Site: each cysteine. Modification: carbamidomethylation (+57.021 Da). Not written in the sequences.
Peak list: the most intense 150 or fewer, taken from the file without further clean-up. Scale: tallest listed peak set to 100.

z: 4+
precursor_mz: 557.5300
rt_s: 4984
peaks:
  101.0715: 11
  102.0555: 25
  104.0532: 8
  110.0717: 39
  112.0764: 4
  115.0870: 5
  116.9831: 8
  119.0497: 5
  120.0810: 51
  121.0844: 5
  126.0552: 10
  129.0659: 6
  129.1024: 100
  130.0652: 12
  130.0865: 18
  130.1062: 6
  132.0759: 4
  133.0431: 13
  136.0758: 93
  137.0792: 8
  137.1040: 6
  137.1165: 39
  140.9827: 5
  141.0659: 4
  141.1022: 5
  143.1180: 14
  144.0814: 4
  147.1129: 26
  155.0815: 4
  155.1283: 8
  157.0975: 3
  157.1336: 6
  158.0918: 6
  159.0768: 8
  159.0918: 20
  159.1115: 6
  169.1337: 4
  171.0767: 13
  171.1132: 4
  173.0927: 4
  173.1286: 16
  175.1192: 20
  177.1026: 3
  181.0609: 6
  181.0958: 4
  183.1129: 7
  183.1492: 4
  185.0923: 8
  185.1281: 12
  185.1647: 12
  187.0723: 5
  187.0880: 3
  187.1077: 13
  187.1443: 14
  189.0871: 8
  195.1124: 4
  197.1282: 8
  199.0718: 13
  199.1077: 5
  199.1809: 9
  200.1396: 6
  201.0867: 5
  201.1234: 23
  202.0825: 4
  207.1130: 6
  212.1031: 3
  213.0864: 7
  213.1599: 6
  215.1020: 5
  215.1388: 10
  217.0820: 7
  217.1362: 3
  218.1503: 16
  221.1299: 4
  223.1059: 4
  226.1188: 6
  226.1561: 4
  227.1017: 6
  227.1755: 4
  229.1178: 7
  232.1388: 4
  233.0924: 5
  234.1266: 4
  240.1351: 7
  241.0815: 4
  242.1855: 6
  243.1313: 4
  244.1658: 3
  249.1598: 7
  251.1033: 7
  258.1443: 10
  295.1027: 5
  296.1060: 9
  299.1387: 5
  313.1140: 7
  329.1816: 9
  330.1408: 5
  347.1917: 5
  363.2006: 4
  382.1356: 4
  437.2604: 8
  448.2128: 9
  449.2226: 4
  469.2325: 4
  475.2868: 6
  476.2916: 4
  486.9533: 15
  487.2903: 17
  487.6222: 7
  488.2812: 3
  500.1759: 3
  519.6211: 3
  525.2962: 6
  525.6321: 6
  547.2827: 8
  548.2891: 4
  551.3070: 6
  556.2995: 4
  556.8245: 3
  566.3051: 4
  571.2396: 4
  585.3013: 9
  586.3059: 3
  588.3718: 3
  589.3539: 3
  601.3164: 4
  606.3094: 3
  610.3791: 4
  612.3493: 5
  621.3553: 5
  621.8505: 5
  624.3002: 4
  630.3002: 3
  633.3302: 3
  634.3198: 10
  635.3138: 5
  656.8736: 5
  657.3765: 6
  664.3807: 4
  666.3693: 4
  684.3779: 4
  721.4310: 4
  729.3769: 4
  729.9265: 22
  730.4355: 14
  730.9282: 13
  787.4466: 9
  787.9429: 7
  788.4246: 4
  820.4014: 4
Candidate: ESNCYDPERVKNFLKEAK, strong
Molecular formula: C96H151N27O32S; Monoisotopic mass: 2226.0739 Da; Explained intensity: 40%; Protein match: Clathrin heavy chain 1 (CLTC, Q00610); Species: Homo sapiens
Labelled peaks:
y1: 147.11
y2: 218.15
y3: 347.19
y4: 475.29
y5: 588.37
y12^2: 729.93
y12^3: 486.95
y13^2: 787.45
y13^3: 525.30
b2: 217.08
y1-H2O: 129.10
y1-NH3: 130.09
y2-H2O: 200.14
y2-NH3: 201.12
y3-H2O: 329.18
b2-H2O: 199.07
b3-H2O: 313.11
a1: 102.06
a2: 189.09
F immonium: 120.08
C(cam) immonium: 133.04
Y immonium: 136.08
F immonium 13C: 121.08
y1-H2O 13C: 130.11
Y immonium 13C: 137.08
y4 13C: 476.29
y12^3 13C: 487.29
y12^3 13C2: 487.62
y13^3 13C: 525.63
y13^2 13C: 787.94

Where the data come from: Sample: Homo sapiens. Recorded for this sample: material: breast tumour tissue (FFPE) spiked with super-SILAC mix. Cleaved with trypsin. Precursor fragmentation: HCD.